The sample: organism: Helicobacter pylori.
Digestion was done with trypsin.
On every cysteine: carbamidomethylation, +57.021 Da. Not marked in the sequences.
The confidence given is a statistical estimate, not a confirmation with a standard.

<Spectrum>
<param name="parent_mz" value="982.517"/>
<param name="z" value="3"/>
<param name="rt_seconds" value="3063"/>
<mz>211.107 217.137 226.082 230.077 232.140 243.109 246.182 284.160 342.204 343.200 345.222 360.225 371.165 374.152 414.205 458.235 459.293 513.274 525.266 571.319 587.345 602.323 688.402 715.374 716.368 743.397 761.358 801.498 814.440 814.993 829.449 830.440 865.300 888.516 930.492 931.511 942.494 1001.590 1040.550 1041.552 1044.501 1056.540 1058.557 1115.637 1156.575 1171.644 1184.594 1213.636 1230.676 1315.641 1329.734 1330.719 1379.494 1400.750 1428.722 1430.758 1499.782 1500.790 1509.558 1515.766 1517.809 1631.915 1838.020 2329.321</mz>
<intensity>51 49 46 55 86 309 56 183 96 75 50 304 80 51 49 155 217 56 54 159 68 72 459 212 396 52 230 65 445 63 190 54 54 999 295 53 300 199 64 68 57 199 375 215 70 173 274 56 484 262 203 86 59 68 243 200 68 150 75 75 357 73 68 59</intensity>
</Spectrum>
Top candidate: VRSDLGSVQNQMISTVN[Deamidated]NISITQVNVK
Est. probability: 95%
Molecular formula: C123H213N37O44S
Calculated monoisotopic mass: 2944.5288 Da
Bonds covered: 21 of 26
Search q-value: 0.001
Source protein: Flagellin A (flaA, P0A0S1)
Taxon: Helicobacter pylori
Residues the ladder does not order: V1-D4, G6-S7, V26-K27
Marked peaks: y_2 at 246.182, y_3 at 360.225, y_4 at 459.293, y_5 at 587.345, y_6 at 688.402, y_7 at 801.498, y_8 at 888.516, y_9 at 1001.590, y_10 at 1115.637, y_11 at 1230.676, y_12 at 1329.734, y_13 at 1430.758, y_14 at 1517.809, b_4 at 458.235, b_5 at 571.319, b_7 at 715.374, b_8 at 814.440, b_9 at 942.494, b_10 at 1056.540, b_11 at 1184.594, b_12 at 1315.641, b_13 at 1428.722, b_14 at 1515.766, y_3-NH3 at 343.200, y_11-NH3 at 1213.636, y_14-H2O at 1499.782, y_14-NH3 at 1500.790, int. N[Deamidated]N at 230.077, int. QN at 243.109, int. QNQ at 371.165